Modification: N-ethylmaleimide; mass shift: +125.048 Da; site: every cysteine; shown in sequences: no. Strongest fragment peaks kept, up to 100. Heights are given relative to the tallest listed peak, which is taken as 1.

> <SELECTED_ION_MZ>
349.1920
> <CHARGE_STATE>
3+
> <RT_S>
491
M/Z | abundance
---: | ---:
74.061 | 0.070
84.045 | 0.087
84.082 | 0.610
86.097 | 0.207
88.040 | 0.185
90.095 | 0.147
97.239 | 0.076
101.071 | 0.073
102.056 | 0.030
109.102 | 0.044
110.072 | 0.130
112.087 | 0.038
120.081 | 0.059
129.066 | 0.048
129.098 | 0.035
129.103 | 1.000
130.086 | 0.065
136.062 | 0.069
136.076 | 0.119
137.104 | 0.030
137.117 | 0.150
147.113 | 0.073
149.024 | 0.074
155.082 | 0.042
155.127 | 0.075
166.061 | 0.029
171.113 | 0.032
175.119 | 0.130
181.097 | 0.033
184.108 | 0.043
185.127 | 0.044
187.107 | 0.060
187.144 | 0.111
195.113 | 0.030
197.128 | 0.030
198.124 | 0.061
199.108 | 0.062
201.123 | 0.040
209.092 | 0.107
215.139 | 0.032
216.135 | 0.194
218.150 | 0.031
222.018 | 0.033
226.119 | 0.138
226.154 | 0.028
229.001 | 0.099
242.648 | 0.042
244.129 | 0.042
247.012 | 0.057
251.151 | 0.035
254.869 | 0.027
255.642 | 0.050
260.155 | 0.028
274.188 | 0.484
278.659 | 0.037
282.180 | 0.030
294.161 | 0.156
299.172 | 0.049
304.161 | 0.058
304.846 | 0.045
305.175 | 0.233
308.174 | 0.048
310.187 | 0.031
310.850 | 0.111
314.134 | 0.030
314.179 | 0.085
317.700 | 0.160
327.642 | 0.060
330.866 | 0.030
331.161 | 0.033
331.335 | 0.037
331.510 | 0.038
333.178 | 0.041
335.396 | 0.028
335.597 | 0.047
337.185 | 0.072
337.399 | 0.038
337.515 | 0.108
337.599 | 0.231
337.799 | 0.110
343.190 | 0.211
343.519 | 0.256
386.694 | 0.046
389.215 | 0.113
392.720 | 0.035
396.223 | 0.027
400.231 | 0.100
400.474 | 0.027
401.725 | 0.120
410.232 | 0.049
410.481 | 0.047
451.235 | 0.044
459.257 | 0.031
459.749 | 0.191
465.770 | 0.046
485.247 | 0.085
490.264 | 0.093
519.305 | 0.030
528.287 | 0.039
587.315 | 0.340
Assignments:
175.119: y1
274.188: y2
389.215: y3
195.113: y3 2+
490.264: y4
587.315: y5
294.161: y5 2+
401.725: y7 2+
465.770: y8 2+
310.850: y8 3+
244.129: b2
331.161: b3
459.257: b4
278.659: b5 2+
386.694: b7 2+
392.720: y7-H2O 2+
226.119: b2-H2O
314.134: b3-NH3
88.040: a1
216.135: a2
343.190: parent-H2O 3+
343.519: parent-NH3 3+
74.061: T immonium
84.082: K-NH3 immonium
112.087: R-NH3 immonium
Suggested sequence: DKSKPTDVR
Certainty: very likely
Modified residues: none | Chemical formula: C43H76N14O16 | Mass error: -2.1 ppm | Bonds covered: 8 of 8 | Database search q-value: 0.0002 | Measured neutral mass: 1044.554 Da

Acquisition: Species sampled: Drosophila melanogaster. Sample conditions: strain: S2R+; material: cells; silac mix: Hakai knockdown (heavy) vs lacZ control knockdown (light), forward. Proteolysis was carried out with trypsin. Precursors were fragmented using HCD; instrument: Q Exactive Plus.